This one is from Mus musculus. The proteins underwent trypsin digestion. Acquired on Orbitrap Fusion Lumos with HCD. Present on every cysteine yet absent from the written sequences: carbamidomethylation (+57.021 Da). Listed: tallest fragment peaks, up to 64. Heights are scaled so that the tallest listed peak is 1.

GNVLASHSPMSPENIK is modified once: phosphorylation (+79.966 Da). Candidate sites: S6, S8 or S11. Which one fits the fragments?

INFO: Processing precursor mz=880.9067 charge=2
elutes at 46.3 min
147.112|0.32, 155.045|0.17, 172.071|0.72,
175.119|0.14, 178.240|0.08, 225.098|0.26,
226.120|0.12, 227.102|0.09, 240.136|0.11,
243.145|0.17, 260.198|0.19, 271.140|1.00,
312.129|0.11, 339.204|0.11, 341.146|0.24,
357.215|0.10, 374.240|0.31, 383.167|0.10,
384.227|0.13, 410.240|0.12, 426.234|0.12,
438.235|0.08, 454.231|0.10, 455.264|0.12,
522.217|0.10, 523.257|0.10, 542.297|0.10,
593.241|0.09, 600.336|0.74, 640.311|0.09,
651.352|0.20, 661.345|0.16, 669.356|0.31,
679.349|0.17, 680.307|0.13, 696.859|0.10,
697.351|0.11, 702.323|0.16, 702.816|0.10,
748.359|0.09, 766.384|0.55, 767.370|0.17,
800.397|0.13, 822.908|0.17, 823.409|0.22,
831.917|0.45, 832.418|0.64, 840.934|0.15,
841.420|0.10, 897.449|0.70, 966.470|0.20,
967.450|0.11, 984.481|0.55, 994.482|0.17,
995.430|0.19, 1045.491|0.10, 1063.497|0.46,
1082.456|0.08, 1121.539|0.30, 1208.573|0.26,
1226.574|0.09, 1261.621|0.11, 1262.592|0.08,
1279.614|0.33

S11 fits b8 at 766.384, b10 at 994.482 and y8 at 995.430; the alternative, S8, fails to. A modification at S11 accounts for b8 at 766.384, b10 at 994.482 and y8 at 995.430, whereas one at S6 does not. Site = S11; peptide = GNVLASHSPMS(+79.97)PENIK.

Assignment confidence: firm
Identified fragments: 147.112 y1 +K, 260.198 y2 +I, 374.240 y3 +N, 600.336 y5 +PE, 995.430 y8 +PMS(+79.97), 1082.456 y9 +S, 172.071 b2 +GN, 271.140 b3 +V, 384.227 b4 +L, 455.264 b5 +A, 542.297 b6 +S, 679.349 b7 +H, 766.384 b8 +S, 994.482 b10 +PM, 357.215 y3-NH3, 669.356 y6-H3PO4, 800.397 y7-H3PO4, 897.449 y8-H3PO4, 984.481 y9-H3PO4, 1121.539 y10-H3PO4, 1208.573 y11-H3PO4, 1279.614 y12-H3PO4, 640.311 y12-H3PO4++, 696.859 y13-H3PO4++, 155.045 b2-NH3, 438.235 b5-NH3, 661.345 b7-H2O, 748.359 b8-H2O, 1063.497 b11-H3PO4, 702.323 b14-H3PO4++, 243.145 a3, 831.917 prec-H3PO4++, 225.098 internal SH, 227.102 internal PE, 312.129 internal SHS, 341.146 internal PEN, 383.167 internal ASHS, 454.231 internal PENI, 832.418 prec-H3PO4++ isotope